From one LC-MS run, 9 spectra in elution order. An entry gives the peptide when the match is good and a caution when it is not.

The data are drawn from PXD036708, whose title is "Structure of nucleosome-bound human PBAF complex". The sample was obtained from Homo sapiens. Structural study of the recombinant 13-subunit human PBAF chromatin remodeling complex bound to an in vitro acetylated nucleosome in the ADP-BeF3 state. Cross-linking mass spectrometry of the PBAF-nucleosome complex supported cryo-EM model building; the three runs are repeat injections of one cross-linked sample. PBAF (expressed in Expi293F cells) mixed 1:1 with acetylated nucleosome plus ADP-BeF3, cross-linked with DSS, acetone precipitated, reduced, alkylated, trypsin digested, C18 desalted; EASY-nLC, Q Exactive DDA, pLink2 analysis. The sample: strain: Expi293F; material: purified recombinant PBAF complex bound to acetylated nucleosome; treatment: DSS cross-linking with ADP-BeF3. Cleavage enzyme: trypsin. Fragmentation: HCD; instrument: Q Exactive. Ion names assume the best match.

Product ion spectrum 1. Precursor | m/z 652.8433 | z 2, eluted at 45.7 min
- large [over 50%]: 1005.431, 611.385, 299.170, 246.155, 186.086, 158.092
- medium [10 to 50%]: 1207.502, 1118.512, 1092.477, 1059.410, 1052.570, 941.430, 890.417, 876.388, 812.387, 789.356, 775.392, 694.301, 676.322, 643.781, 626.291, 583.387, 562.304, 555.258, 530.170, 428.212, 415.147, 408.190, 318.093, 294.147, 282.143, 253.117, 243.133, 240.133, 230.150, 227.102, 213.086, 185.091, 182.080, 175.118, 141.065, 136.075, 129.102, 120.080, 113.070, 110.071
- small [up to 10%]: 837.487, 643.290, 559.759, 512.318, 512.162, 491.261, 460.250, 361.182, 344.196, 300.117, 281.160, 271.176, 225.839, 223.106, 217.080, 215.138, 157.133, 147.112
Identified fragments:
m/z 182.080: y1 +Y
m/z 253.117: y2 +A
m/z 694.301: y6
m/z 512.318: b4
m/z 611.385: b5 +V
m/z 837.487: b7 +PE
m/z 1052.570: b9 +SQ
m/z 562.304: b10²⁺ +A
m/z 583.387: a5
m/z 136.075: imm Y
Top hit: IRELVPESQAY (0.65); other (0.35)
Observed mass: 1303.672 Da

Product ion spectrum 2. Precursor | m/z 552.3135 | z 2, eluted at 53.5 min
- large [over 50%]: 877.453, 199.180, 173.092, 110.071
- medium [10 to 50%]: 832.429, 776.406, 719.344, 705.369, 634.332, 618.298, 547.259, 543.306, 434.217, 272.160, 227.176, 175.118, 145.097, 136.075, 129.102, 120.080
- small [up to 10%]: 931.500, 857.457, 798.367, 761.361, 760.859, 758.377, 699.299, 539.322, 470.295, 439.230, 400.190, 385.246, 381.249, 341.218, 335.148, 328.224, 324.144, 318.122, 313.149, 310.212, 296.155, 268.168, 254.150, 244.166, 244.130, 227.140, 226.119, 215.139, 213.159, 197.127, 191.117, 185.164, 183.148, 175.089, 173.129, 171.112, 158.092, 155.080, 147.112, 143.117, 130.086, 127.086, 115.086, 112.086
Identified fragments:
m/z 175.118: y1 +R
m/z 335.148: y2 +C(+57.02)
m/z 434.217: y3 +V
m/z 634.332: y5 +SL
m/z 705.369: y6 +A
m/z 776.406: y7 +A
m/z 877.453: y8 +T
m/z 439.230: y8²⁺
m/z 227.176: b2 +LI
m/z 328.224: b3 +T
m/z 470.295: b5 +AA
m/z 158.092: y1-NH3
m/z 318.122: y2-NH3
m/z 310.212: b3-H2O
m/z 381.249: b4-H2O
m/z 539.322: b6-H2O
m/z 199.180: a2
m/z 543.306: parent-H2O²⁺
m/z 145.097: internal-TA-CO
m/z 155.080: internal-TA-H2O
m/z 173.092: internal-TA
m/z 185.164: internal-LV-CO
m/z 197.127: internal-IT-H2O
m/z 213.159: internal-LV
m/z 215.139: internal-IT
m/z 226.119: internal-TAA-H2O
m/z 244.130: internal-TAA
m/z 254.150: internal-ASL-H2O
m/z 272.160: internal-ASL
m/z 112.086: imm R-NH3
Top hit: LITAASLVC(+57.02)R (0.99)
Matched intensity: 63%; Observed mass: 1102.612 Da

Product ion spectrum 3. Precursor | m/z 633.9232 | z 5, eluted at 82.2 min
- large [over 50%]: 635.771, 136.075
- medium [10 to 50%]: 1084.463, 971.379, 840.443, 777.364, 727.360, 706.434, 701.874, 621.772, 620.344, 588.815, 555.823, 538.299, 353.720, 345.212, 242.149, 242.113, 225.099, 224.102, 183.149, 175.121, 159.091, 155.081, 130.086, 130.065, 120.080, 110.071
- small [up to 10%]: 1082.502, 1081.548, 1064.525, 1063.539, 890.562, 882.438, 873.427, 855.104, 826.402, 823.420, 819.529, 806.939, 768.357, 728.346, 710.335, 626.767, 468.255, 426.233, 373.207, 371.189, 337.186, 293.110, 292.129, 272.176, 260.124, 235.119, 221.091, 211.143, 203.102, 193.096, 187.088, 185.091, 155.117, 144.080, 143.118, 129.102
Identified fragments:
m/z 175.121: y1 +R
m/z 706.434: y6
m/z 353.720: y6²⁺
m/z 890.562: y8 +AL
m/z 555.823: y10²⁺ +GY
m/z 620.344: y11²⁺ +E
m/z 701.874: y12²⁺ +Y
m/z 468.255: y12³⁺
m/z 806.939: y14²⁺ +PI
m/z 538.299: y14³⁺
m/z 855.104: y24³⁺
m/z 203.102: b2 +TT
m/z 260.124: b3 +G
m/z 373.207: b4 +I
m/z 777.364: b16²⁺
m/z 882.438: b18²⁺ +PI
m/z 345.212: y6-NH3²⁺
m/z 185.091: b2-H2O
m/z 242.113: b3-H2O
m/z 768.357: b16-H2O²⁺
m/z 873.427: b18-H2O²⁺
m/z 183.149: internal-PI-CO
m/z 193.096: internal-GY-CO
m/z 211.143: internal-PI
m/z 221.091: internal-GY
m/z 235.119: internal-PH
m/z 292.129: internal-GYA
m/z 293.110: internal-YE
m/z 110.071: imm H
m/z 136.075: imm Y
Top hit: TTGIVMD(-18.01)SGDGVTHTVPIYEGYALPHAILR (0.10); TTGIVMDSGD(-18.01)GVTHTVPIYEGYALPHAILR (0.10); TTGIVMDSGDGVT(-18.01)HTVPIYEGYALPHAILR (0.05); TTGIVMDSGDGVTHT(-18.01)VPIYEGYALPHAILR (0.05); other (0.70)
The site of the modification is ambiguous.
Observed mass: 3164.580 Da

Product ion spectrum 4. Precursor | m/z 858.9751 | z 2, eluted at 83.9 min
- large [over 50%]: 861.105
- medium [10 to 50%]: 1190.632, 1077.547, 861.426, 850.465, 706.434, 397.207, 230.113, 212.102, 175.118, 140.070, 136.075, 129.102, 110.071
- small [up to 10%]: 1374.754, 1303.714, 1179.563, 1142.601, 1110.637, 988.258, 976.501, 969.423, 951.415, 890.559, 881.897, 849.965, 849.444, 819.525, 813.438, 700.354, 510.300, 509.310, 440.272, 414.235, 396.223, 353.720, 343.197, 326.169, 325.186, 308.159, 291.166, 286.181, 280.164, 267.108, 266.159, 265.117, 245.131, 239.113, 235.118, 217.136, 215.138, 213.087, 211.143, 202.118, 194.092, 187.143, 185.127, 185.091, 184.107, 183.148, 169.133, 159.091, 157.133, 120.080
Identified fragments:
m/z 175.118: y1 +R
m/z 440.272: y3 +HK
m/z 700.354: y5 +ME
m/z 813.438: y6 +L
m/z 976.501: y7 +Y
m/z 1077.547: y8 +T
m/z 1190.632: y9 +I
m/z 1303.714: y10 +L
m/z 1374.754: y11 +A
m/z 230.113: b2 +QT
m/z 343.197: b3 +I
m/z 414.235: b4 +A
m/z 212.102: b2-H2O
m/z 213.087: b2-NH3
m/z 325.186: b3-H2O
m/z 326.169: b3-NH3
m/z 396.223: b4-H2O
m/z 397.207: b4-NH3
m/z 509.310: b5-H2O
m/z 202.118: a2
m/z 849.965: parent-H2O²⁺
m/z 850.465: parent-NH3²⁺
m/z 157.133: internal-IA-CO
m/z 185.127: internal-IA
m/z 187.143: internal-TI-CO
m/z 215.138: internal-TI
m/z 217.136: internal-LM-CO
m/z 239.113: internal-EH-CO
m/z 245.131: internal-LM
m/z 265.117: internal-TY
m/z 266.159: internal-HK
m/z 267.108: internal-EH
m/z 110.071: imm H
m/z 136.075: imm Y
Top hit: QTIALITYLMEHKR (0.99)
Matched intensity: 52%; Observed mass: 1715.936 Da

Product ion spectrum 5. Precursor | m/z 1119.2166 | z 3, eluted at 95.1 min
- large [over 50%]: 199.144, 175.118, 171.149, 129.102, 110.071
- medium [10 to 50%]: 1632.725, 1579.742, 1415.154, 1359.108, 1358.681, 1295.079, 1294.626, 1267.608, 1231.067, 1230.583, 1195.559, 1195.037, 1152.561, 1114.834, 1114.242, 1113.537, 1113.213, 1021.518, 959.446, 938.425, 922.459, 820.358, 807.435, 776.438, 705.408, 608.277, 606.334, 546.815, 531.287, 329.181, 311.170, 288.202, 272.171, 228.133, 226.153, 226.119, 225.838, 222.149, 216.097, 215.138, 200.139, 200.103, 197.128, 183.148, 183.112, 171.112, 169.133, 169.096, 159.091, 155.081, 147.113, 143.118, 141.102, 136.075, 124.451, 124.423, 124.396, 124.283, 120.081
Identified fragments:
m/z 175.118: y1 +R
m/z 288.202: y2 +L
m/z 531.287: y4 +NE
m/z 807.435: y6 +YL
m/z 922.459: y7 +D
m/z 1021.518: y8 +V
m/z 1152.561: y9 +M
m/z 1267.608: y10 +D
m/z 1632.725: y13 +SDY
m/z 938.425: y15²⁺ +DK
m/z 1195.037: y20²⁺
m/z 1230.583: y21²⁺ +A
m/z 1294.626: y22²⁺ +Q
m/z 1415.154: y24²⁺ +LQ
m/z 199.144: b2 +VV
m/z 171.149: a2
m/z 1113.213: parent-H2O³⁺
m/z 1113.537: parent-NH3³⁺
m/z 311.170: internal-LNT-H2O
m/z 329.181: internal-LNT
m/z 136.075: imm Y
Top hit: VVLNTLQQASQAQVDKSDYDMVDYLNELR (0.99)
Matched intensity: 38%; Observed mass: 3354.628 Da

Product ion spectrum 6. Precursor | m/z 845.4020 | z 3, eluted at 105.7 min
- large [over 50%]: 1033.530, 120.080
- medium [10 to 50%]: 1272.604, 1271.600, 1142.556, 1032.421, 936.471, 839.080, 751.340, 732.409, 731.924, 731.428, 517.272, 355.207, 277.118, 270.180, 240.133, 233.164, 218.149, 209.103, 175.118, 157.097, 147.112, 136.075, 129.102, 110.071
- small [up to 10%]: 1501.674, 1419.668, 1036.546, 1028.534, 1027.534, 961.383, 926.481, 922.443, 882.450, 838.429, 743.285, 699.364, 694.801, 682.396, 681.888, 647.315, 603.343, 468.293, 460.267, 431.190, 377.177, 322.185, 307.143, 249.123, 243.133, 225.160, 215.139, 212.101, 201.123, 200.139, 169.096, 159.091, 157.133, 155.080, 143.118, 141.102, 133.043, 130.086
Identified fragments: no assignments
Top hit: unidentified
Observed mass: 2533.184 Da

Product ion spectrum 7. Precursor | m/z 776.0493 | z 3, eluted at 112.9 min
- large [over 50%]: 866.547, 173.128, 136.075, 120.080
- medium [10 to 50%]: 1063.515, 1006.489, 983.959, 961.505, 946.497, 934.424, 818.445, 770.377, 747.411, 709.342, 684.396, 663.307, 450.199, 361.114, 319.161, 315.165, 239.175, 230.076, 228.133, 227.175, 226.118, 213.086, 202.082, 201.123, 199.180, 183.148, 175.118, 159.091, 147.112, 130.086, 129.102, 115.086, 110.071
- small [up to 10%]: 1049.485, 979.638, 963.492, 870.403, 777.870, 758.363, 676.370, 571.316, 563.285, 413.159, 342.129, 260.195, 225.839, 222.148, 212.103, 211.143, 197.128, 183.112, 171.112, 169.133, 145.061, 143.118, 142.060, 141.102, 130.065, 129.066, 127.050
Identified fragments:
m/z 147.112: y1 +K
m/z 319.161: y3 +GD
m/z 450.199: y4 +M
m/z 563.285: y5 +L
m/z 676.370: y6 +I
m/z 747.411: y7 +A
m/z 818.445: y8 +A
m/z 946.497: y9 +Q
m/z 1006.489: y20²⁺
m/z 1063.515: y21²⁺ +N
m/z 709.342: y21³⁺
m/z 201.123: b2 +SI
m/z 315.165: b3 +N
m/z 129.102: y1-H2O
m/z 130.086: y1-NH3
m/z 183.112: b2-H2O
m/z 173.128: a2
m/z 770.377: parent-NH3³⁺
m/z 136.075: imm Y
Top hit: SINPDEAVAYGAAVQAAILMGDK plus a sodium ion in place of a proton (+21.982 Da), site not determined (0.40); other (0.60)
Observed mass: 2325.126 Da

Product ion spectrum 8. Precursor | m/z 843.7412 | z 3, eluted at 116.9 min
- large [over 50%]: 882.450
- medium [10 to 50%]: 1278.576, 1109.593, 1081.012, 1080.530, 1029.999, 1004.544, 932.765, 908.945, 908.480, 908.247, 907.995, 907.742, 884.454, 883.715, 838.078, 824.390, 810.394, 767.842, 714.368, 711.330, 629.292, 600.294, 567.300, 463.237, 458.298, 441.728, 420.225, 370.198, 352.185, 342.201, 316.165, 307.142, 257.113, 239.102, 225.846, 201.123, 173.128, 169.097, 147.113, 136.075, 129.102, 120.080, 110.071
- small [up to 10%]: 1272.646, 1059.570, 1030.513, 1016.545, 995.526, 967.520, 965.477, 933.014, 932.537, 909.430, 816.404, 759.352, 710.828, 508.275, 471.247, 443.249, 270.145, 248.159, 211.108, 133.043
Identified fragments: no assignments
Top hit: no reliable match
Observed mass: 2528.202 Da

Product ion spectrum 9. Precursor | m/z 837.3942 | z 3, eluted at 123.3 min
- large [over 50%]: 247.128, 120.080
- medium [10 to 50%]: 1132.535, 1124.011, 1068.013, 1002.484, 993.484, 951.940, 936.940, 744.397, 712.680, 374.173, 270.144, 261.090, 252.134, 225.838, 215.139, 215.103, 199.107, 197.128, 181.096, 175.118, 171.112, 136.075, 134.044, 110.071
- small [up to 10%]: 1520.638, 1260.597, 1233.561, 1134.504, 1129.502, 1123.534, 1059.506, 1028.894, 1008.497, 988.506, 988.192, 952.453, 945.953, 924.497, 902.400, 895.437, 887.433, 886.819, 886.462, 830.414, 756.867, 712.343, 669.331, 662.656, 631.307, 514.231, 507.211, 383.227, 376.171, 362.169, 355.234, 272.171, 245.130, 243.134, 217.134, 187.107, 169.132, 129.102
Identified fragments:
m/z 134.044: y1 +D
m/z 247.128: y2 +I
m/z 376.171: y3 +E
m/z 507.211: y4 +M
m/z 215.103: b2 +VD
m/z 362.169: b3 +F
m/z 631.307: b6 +PTA
m/z 744.397: b7 +I
m/z 895.437: b17²⁺
m/z 945.953: b18²⁺ +T
m/z 1002.484: b19²⁺ +L
m/z 1068.013: b20²⁺ +M
m/z 1132.535: b21²⁺ +E
m/z 1233.561: y11-H2O
m/z 756.867: b14-H2O²⁺
m/z 936.940: b18-H2O²⁺
m/z 993.484: b19-H2O²⁺
m/z 1059.506: b20-NH3²⁺
m/z 1123.534: b21-H2O²⁺
m/z 1124.011: b21-NH3²⁺
m/z 187.107: a2
m/z 171.112: internal-IG
m/z 181.096: internal-PT-H2O
m/z 197.128: internal-TL-H2O
m/z 199.107: internal-PT
m/z 215.139: internal-TL
m/z 217.134: internal-FP-CO
m/z 243.134: internal-EI
m/z 245.130: internal-FP
m/z 252.134: internal-PTA-H2O
m/z 261.090: internal-ME
m/z 270.144: internal-PTA
m/z 374.173: internal-LME
m/z 383.227: internal-PTAI
m/z 120.080: imm F
Top hit: VDFPTAIGMVVERDDGSTLMEID (0.90)
Matched intensity: 70%; Observed mass: 2509.161 Da